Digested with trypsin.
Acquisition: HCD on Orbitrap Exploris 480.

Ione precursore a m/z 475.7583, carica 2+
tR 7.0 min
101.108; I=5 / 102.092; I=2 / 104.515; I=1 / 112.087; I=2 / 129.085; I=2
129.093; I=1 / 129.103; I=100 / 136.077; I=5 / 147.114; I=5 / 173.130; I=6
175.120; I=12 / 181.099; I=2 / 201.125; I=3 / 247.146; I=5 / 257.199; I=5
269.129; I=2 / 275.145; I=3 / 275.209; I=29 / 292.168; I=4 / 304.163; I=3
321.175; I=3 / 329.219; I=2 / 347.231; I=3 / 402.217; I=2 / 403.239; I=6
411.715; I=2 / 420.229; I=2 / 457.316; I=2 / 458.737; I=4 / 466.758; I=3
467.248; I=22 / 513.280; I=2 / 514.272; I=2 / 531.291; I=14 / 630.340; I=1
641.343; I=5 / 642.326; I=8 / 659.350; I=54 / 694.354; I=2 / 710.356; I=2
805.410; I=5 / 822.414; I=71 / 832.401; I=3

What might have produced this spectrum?
1) KYQQVER (very strong, 99%)

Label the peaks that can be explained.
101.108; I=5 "a1" / 102.092; I=2 "?" / 104.515; I=1 "?" / 112.087; I=2 "imm. R-NH3" / 129.085; I=2 "?"
129.093; I=1 "?" / 129.103; I=100 "?" / 136.077; I=5 "imm. Y" / 147.114; I=5 "?" / 173.130; I=6 "?"
175.120; I=12 "y1" / 181.099; I=2 "?" / 201.125; I=3 "?" / 247.146; I=5 "?" / 257.199; I=5 "?"
269.129; I=2 "?" / 275.145; I=3 "?" / 275.209; I=29 "?" / 292.168; I=4 "b2" / 304.163; I=3 "y2"
321.175; I=3 "y5-H2O^2+" / 329.219; I=2 "?" / 347.231; I=3 "?" / 402.217; I=2 "b3-H2O" / 403.239; I=6 "?"
411.715; I=2 "y6^2+" / 420.229; I=2 "b3" / 457.316; I=2 "?" / 458.737; I=4 "?" / 466.758; I=3 "precursor-H2O^2+"
467.248; I=22 "precursor-NH3^2+" / 513.280; I=2 "y4-H2O" / 514.272; I=2 "?" / 531.291; I=14 "y4" / 630.340; I=1 "?"
641.343; I=5 "y5-H2O" / 642.326; I=8 "y5-NH3" / 659.350; I=54 "y5" / 694.354; I=2 "?" / 710.356; I=2 "?"
805.410; I=5 "?" / 822.414; I=71 "y6" / 832.401; I=3 "?"

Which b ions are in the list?
b2 and b3.

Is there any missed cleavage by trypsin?
Count: 1. Location: after K1.

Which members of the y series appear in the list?
y1, y2, y4, y5 and y6.

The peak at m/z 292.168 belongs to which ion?
The peak at m/z 292.168 comes from b2, that is, the first 2 residues (KY), charge 1+.